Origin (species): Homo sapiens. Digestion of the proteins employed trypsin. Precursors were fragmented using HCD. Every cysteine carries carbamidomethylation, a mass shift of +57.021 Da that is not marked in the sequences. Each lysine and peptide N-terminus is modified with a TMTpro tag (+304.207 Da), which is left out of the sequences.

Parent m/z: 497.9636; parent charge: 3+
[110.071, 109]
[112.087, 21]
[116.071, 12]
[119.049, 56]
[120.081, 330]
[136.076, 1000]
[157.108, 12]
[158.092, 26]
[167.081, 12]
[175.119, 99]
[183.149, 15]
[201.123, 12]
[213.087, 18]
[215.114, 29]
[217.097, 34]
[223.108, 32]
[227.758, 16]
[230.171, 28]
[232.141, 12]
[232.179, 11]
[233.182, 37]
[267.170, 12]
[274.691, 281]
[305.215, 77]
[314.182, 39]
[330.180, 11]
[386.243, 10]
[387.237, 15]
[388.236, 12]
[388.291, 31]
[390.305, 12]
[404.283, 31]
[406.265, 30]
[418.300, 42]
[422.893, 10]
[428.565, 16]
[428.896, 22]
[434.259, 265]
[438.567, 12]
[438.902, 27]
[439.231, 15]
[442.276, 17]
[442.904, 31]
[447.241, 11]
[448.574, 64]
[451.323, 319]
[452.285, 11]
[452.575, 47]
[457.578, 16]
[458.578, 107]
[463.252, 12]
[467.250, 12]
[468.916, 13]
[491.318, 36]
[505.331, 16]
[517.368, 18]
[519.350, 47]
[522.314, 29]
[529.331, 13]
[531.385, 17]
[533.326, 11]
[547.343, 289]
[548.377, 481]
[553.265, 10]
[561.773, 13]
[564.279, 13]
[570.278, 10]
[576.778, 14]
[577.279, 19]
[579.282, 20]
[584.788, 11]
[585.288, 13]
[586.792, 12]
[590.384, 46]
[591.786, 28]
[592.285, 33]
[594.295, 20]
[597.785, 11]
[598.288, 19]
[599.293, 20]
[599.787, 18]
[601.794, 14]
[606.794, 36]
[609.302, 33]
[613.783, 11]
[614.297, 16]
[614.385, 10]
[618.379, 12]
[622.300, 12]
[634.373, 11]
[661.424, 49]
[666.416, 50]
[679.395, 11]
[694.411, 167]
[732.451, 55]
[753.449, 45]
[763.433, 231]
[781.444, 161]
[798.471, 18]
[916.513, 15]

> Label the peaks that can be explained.
451.323 y1 +K; 548.377 y2 +P; 274.691 y2^2; 798.471 y4 +SY; 434.259 b1 +E; 547.343 b2 +L; 694.411 b3 +F; 781.444 b4 +S; 529.331 b2-H2O; 763.433 b4-H2O; 406.265 a1; 519.350 a2; 666.416 a3; 753.449 a4; 120.081 immonium F; 136.076 immonium Y; 305.215 whole tag

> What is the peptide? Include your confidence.
ELFSYPK, probability 95%

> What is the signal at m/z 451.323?
Ion y1 is the peak at m/z 451.323: the last residue (K), charge 1+.

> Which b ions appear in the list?
b1, b2, b3 and b4.